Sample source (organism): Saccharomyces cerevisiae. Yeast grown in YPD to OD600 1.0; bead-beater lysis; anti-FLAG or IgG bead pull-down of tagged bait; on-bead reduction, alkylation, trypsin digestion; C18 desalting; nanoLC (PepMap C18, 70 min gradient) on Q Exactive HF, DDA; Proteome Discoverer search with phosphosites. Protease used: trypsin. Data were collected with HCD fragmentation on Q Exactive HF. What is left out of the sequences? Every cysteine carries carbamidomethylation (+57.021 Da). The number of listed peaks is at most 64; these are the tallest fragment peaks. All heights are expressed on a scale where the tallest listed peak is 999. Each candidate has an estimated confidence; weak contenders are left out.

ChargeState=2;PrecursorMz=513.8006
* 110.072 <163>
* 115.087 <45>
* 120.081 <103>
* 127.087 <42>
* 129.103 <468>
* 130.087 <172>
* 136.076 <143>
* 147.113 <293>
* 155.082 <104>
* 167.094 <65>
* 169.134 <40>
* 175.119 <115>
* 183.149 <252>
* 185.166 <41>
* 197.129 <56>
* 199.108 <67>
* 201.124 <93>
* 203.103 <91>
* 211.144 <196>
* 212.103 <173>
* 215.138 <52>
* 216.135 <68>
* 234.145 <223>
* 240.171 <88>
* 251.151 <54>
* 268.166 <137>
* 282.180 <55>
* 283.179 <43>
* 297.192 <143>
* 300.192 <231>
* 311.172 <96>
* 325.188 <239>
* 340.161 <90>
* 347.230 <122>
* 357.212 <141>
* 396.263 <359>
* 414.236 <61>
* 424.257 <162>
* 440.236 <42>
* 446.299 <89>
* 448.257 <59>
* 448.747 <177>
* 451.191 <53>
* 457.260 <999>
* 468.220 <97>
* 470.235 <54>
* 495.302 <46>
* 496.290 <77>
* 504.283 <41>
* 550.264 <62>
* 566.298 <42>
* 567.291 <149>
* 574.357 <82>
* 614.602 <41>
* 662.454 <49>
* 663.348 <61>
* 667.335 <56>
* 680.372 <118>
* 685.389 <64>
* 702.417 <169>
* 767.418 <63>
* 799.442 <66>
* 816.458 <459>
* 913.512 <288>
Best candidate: IPNQQVLSK 99%
Error: -0.3 ppm | Intensity explained: 67% | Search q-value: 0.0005 | From protein: Multiprotein-bridging factor 1 (MBF1, O14467) | Taxon: Saccharomyces cerevisiae | Specificity: one end was not made by the enzyme | Order not shown by the fragments: none
Peak annotations:
457.26 y8^2
129.10 y1-H2O
816.46 y7
147.11 y1
913.51 y8
183.15 a2
325.19 b3
300.19 internal VLS
234.15 y2
211.14 b2
448.75 y8-NH3^2
212.10 internal PN
130.09 y1-NH3
702.42 y6
567.29 internal PNQQV
297.19 a3
347.23 y3
680.37 b6
468.22 internal PNQQ
201.12 internal LS
340.16 internal PNQ
446.30 y4
574.36 y5
216.14 y2-H2O
685.39 y6-NH3
663.35 b6-NH3
448.26 y8-H2O^2
282.18 internal VLS-H2O
470.24 internal NQQV
215.14 y4-NH3^2